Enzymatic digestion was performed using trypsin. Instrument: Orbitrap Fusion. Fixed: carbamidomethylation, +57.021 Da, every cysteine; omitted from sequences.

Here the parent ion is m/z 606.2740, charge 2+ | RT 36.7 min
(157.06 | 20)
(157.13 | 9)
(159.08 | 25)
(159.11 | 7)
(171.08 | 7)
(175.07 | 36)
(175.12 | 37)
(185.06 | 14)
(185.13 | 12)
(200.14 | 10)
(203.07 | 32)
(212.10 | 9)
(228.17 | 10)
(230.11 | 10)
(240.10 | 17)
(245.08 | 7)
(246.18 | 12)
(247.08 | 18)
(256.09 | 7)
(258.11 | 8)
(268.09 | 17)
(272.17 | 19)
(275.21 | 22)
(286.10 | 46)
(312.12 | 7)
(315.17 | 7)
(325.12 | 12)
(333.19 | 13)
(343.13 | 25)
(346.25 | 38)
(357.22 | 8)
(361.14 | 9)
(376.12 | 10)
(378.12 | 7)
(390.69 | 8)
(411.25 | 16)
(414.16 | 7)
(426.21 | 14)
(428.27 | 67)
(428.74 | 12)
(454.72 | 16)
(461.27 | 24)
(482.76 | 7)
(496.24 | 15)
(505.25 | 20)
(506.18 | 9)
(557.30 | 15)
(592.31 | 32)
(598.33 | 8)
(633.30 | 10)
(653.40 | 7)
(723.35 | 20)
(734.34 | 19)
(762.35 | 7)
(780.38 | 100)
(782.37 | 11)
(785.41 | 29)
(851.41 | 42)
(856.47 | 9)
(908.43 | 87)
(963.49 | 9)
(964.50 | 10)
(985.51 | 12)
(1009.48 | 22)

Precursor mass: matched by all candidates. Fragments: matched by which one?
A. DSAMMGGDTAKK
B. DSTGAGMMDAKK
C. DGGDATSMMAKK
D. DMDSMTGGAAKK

The answer is B.

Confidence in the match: 0.99
Peak labels: 780.38 = y7+ | 908.43 = y9+ | 286.10 = b3-H2O+ | 851.41 = y8+ | 346.25 = y3+ | 175.07 = a2+ | 203.07 = b2+ | 592.31 = y5+ | 159.08 = int TG | 343.13 = b4-H2O+ | 461.27 = y4+ | 1009.48 = y10+ | 275.21 = y2+ | 723.35 = y6+ | 505.25 = y10++ | 247.08 = int MD | 454.72 = y9++ | 496.24 = y10-H2O++ | 185.06 = b2-H2O+ | 426.21 = y8++ | 200.14 = int AK | 230.11 = int TGA | 361.14 = b4+ | 212.10 = int TGA-H2O | 390.69 = y7++ | 414.16 = b5-H2O+ | 315.17 = int DAK | 378.12 = int MMD
Likely also present: VKEALEDPRR, 2+, precursor 606.84. Ions: 175.12 = y1+ | 228.17 = b2+ | 357.22 = b3+ | 428.27 = y3+ | 785.41 = b7+ | 985.51 = y8+